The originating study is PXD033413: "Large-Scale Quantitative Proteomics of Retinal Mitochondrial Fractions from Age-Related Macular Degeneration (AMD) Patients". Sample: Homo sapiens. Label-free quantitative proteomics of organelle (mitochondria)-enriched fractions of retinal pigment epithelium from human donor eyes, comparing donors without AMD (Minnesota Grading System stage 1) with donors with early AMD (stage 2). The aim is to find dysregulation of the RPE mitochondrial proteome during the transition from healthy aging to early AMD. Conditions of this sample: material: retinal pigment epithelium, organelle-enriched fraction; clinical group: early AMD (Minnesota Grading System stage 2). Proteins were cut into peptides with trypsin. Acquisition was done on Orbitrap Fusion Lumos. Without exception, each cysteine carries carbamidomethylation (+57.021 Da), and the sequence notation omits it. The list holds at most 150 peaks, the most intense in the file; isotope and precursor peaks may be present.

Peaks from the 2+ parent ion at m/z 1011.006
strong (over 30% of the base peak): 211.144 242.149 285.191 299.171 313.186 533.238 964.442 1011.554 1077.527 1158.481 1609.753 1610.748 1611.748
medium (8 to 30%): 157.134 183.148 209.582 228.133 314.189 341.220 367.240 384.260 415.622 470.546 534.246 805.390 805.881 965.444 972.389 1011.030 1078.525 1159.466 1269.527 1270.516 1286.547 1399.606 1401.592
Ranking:
* AIGAVPLIQGEYM[Dioxidation]IPCEK (0.40)
Measured neutral mass: 2019.997 Da
Annotation: 1609.753 is y13, 313.186 is b4, 533.238 is y4, 1610.748 is y13 isotope, 242.149 is b3, 299.171 is IQG internal, 1158.481 is y9, 211.144 is PL internal, 285.191 is a4, 1611.748 is y13 2nd isotope, 1286.547 is y10, 805.390 is y13++, 183.148 is PL-CO internal, 228.133 is GAV internal, 1399.606 is y11, 1269.527 is y10-NH3, 314.189 is b4 isotope, 534.246 is y4 isotope, 341.220 is IGAV internal, 157.134 is a2